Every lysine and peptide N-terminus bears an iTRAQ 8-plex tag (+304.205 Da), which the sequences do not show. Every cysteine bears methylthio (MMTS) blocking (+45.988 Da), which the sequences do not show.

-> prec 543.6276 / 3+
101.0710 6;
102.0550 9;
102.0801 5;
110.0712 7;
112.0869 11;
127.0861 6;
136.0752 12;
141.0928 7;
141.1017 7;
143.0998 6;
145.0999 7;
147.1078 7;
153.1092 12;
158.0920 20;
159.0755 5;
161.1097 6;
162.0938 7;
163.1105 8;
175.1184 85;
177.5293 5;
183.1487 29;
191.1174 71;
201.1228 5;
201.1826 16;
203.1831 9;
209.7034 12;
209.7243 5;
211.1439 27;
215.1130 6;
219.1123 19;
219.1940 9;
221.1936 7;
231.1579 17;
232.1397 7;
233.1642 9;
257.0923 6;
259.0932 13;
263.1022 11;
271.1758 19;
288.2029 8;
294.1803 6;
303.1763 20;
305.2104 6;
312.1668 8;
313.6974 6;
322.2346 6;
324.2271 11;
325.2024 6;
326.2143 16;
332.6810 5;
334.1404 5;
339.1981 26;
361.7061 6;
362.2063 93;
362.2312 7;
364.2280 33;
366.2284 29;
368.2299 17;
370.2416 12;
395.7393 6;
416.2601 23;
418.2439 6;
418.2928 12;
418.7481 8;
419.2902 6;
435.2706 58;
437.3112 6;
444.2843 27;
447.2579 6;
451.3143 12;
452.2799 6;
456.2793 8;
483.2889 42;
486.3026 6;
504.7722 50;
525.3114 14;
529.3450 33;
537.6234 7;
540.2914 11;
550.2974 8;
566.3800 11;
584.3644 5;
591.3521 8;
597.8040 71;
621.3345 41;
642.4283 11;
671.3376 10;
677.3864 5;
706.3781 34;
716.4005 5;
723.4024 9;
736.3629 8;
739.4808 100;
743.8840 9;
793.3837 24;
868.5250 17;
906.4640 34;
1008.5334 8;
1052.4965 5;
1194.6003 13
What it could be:
#1 RFDLGDADFLR, 0.99
Modified residues: only the fixed ones
Theoretical neutral mass: 1627.8625 Da
Error: -0.9 ppm
Peaks accounted for:
imm(R-NH3)	112.0869
y1-NH3+	158.0920
y1+	175.1184
b1++	231.1579
y2-NH3+	271.1758
y2+	288.2029
intact tag	305.2104
int ADF	334.1404
b3++	362.2063
y3-NH3+	418.2439
b4++	418.7481
y3+	435.2706
b5++	447.2579
b6++	504.7722
p-H2O+++	537.6234
b7++	540.2914
y4+	550.2974
b2-NH3+	591.3521
b8++	597.8040
y5+	621.3345
b9++	671.3376
b3-NH3+	706.3781
b3+	723.4024
y6+	736.3629
y7+	793.3837
y8+	906.4640
b6+	1008.5334
b8+	1194.6003

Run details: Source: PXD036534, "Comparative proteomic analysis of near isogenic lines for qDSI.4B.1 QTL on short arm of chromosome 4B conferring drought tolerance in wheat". Material from Triticum aestivum was analysed. Experimental condition: strain: near-isogenic line pair qDSI.4B.1-8; material: flag leaf; time: 7 days after anthesis; fraction: 8. Digestion was done with trypsin. Analysis was carried out on Q Exactive HF.